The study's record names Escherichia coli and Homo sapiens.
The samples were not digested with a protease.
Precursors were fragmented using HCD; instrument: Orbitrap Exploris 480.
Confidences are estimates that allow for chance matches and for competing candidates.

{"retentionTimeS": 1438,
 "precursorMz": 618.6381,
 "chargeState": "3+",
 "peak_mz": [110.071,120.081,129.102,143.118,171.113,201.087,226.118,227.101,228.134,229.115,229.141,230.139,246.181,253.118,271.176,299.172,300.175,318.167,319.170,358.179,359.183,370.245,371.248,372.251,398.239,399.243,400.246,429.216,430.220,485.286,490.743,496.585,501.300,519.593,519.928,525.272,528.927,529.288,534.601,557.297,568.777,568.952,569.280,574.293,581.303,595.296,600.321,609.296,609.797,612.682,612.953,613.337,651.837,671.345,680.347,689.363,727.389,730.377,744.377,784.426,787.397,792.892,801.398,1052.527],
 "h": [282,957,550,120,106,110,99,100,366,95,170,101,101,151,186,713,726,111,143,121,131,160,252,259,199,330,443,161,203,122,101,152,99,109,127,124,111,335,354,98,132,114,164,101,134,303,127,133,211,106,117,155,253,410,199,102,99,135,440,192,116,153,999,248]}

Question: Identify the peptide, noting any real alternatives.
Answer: SGRAIQGGTSHHLGQNFS, 99%

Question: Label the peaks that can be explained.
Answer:
- b16++, 801.398
- imm(F), 120.081
- int(IQG), 299.172
- b15++, 744.377
- b14-H2O++, 671.345
- b12++, 595.296
- imm(H), 110.071
- b13++, 651.837
- b11+, 1052.527
- b14++, 680.347
- b6+, 613.337
- b16-NH3++, 792.892
- y2+, 253.118
- b5+, 485.286
- b8+, 727.389

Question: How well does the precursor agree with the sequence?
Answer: The m/z should be 618.6382 in theory, so the error is -0.2 ppm.

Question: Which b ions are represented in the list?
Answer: b5, b6, b8, b11, b12, b13, b14, b15 and b16.